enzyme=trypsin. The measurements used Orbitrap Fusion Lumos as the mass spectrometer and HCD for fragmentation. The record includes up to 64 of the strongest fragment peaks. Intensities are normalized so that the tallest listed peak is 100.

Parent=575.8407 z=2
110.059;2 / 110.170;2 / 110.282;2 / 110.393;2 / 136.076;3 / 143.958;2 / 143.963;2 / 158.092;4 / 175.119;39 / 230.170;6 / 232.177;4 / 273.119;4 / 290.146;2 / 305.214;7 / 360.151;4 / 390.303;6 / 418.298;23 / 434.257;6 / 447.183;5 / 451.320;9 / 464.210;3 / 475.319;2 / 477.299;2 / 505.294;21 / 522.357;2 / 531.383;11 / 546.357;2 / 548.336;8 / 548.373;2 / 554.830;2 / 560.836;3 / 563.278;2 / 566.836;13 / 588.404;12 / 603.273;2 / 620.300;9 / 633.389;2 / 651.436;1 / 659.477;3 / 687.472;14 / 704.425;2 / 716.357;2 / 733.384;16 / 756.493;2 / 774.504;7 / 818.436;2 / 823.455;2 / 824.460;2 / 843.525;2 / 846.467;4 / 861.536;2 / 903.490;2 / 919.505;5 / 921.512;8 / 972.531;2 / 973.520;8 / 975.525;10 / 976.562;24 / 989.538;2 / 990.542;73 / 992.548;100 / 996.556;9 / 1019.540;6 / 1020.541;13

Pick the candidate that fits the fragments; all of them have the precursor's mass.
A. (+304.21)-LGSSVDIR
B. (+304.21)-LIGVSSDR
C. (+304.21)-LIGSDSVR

B, which is (+304.21)-LIGVSSDR. Number of matched b and y ions: 5 for A, 13 for B and 8 for C.

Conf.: secure
Fragment annotation: y1 175.119; b7 976.562; b1 418.298; y7 733.384; b4 687.472; precursor-H2O++ 566.836; b3 588.404; b2 531.383; y6 620.300; b5 774.504; cleaved tag 305.214; a1 390.303; y4-NH3 447.183; y2-NH3 273.119; y3-NH3 360.151; y1-NH3 158.092; a4 659.477; y4 464.210; y6-NH3 603.273; b6 861.536; y2 290.146; b5-H2O 756.493; y7-NH3 716.357; b6-H2O 843.525; y5 563.278